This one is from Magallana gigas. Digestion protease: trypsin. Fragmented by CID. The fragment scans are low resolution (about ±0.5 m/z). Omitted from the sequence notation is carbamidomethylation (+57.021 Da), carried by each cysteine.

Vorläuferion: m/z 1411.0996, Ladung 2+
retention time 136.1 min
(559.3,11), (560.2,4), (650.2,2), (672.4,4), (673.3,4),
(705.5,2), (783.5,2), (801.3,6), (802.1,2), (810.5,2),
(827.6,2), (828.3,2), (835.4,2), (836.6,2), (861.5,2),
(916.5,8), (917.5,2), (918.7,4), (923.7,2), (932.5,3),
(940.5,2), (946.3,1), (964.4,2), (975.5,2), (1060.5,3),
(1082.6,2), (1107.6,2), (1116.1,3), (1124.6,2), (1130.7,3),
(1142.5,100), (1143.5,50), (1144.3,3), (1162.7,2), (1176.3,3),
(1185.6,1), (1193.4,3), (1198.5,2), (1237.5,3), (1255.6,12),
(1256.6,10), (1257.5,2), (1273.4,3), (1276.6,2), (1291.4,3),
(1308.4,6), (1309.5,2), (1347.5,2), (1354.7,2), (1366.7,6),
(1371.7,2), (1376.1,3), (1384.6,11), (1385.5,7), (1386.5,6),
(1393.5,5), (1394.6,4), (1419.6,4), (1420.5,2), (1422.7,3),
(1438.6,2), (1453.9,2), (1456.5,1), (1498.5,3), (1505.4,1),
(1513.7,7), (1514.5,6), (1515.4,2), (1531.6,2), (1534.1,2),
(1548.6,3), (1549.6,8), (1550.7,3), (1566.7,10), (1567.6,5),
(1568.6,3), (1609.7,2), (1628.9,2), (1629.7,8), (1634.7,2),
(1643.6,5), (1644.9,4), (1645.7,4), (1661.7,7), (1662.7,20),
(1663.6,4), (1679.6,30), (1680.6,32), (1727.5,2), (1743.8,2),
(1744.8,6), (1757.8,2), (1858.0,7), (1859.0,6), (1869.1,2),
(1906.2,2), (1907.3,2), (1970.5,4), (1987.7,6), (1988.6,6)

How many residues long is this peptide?
Length: 22 residues.

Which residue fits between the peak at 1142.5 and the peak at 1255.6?
A residue mass of 113.1, that of leucine or isoleucine (L/I), matches the observed gap of 113.1.

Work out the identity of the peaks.
y4 559.3; y5 672.4; y6 801.3; y7 916.5; y9 1142.5; y10 1255.6; y11 1384.6; y12 1513.7; y21++ 1354.7; b7 964.4; b9 1193.4; b10 1308.4; b12 1566.7; b13 1679.6; y10-H2O 1237.5; y11-H2O 1366.7; b8-H2O 1060.5; b9-NH3 1176.3; b10-NH3 1291.4; b11-H2O 1419.6; b12-H2O 1548.6; b12-NH3 1549.6; b13-H2O 1661.7; b13-NH3 1662.7; y4 M+1 560.2; y6 M+1 802.1; y7 M+1 917.5; y9 M+1 1143.5; y10 M+1 1256.6; b10 M+1 1309.5; y11 M+1 1385.5; y12 M+1 1514.5; b12-NH3 M+1 1550.7; b12 M+1 1567.6; b13-NH3 M+1 1663.6; b13 M+1 1680.6

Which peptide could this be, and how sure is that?
  LYDQWEENDDEELPEDELPEWK 99%

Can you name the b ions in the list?
b7, b9, b10, b12 and b13.

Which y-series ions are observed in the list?
y4, y5, y6, y7, y9, y10, y11, y12 and y21.

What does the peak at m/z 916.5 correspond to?
Assignment for m/z 916.5: y7, i.e. the last 7 residues (DELPEWK), charge 1+.

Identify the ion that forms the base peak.
m/z 1142.5 is due to y9, that is, the last 9 residues (PEDELPEWK), charge 1+.